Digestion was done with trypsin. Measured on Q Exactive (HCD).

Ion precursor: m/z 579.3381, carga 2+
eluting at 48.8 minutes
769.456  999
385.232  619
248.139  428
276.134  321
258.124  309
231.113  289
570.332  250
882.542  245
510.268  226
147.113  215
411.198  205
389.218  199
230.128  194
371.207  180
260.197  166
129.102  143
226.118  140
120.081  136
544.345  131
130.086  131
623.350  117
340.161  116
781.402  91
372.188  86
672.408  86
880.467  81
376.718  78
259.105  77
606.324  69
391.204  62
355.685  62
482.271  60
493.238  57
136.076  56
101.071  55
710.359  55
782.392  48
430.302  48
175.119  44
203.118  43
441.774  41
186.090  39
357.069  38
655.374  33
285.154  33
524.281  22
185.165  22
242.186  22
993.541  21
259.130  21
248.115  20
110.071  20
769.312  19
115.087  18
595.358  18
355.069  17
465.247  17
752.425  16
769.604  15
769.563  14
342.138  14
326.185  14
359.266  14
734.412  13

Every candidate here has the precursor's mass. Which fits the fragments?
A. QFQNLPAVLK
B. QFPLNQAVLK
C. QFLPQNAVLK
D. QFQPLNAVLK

C, sequence QFLPQNAVLK.

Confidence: confident
Matched peaks: 101.071 a1 | 120.081 immonium F | 129.102 y1-H2O | 130.086 y1-NH3 | 147.113 y1 | 226.118 int(PQ) | 242.186 y2-H2O | 248.139 a2 | 258.124 b2-H2O | 259.105 b2-NH3 | 260.197 y2 | 276.134 b2 | 285.154 int(NAV) | 340.161 int(PQN) | 359.266 y3 | 371.207 b3-H2O | 372.188 b3-NH3 | 376.718 y7-NH3++ | 385.232 y7++ | 389.218 b3 | 411.198 int(PQNA) | 430.302 y4 | 441.774 y8++ | 510.268 int(PQNAV) | 544.345 y5 | 570.332 precursor-H2O++ | 623.350 int(PQNAVL) | 655.374 y6-NH3 | 672.408 y6 | 710.359 b6-H2O | 752.425 y7-NH3 | 769.456 y7 | 781.402 b7-H2O | 880.467 b8-H2O | 882.542 y8